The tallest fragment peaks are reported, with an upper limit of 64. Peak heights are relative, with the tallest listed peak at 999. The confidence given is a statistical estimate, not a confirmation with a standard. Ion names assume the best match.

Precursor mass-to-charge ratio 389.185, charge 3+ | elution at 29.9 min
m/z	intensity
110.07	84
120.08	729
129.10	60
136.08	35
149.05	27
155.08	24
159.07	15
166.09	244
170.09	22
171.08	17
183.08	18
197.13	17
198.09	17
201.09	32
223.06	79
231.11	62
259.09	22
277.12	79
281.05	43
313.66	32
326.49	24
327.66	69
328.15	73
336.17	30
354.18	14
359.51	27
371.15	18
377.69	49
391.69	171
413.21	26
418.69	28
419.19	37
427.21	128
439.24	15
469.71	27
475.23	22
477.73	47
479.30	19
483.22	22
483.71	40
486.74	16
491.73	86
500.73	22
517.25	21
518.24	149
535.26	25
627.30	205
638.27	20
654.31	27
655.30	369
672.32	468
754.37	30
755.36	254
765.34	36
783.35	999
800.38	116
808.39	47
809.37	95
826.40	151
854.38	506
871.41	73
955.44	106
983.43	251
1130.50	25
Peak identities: 110.07 -> H immonium, 120.08 -> F immonium, 136.08 -> Y immonium, 166.09 -> y1, 183.08 -> AE-H2O internal, 198.09 -> b2-H2O, 201.09 -> AE internal, 277.12 -> y2-H2O, 327.66 -> b5-H2O++, 328.15 -> b5-NH3++, 391.69 -> b6-H2O++, 427.21 -> b7-H2O++, 491.73 -> b8-H2O++, 500.73 -> b8++, 517.25 -> b4-H2O, 518.24 -> b4-NH3, 535.26 -> b4, 654.31 -> b5-H2O, 655.30 -> b5-NH3, 672.32 -> b5, 783.35 -> b6-NH3, 800.38 -> b6, 854.38 -> b7-NH3, 983.43 -> b8-NH3
Possible sequences:
1) QSYRHQAEF (prob. 0.98)
Calculated monoisotopic mass: 1164.5312 Da
Explained intensity: 71%
Backbone bonds with an ion: 4 of 8
Protein: Leukocyte immunoglobulin-like receptor subfamily B member 5 (LILRB5, O75023)
Position in protein: 372-380
Residues the ladder does not order: Q1-R4, A7-E8

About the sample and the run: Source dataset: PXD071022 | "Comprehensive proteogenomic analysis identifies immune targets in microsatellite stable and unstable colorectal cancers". The sample analysed here came from Homo sapiens. The sample: material: primary tumor tissue (colon); clinical group: colorectal adenocarcinoma; extract: HLA class I peptides (W6/32 immunoprecipitation). The peptides were measured without protease digestion. Instrument of acquisition: Orbitrap Ascend.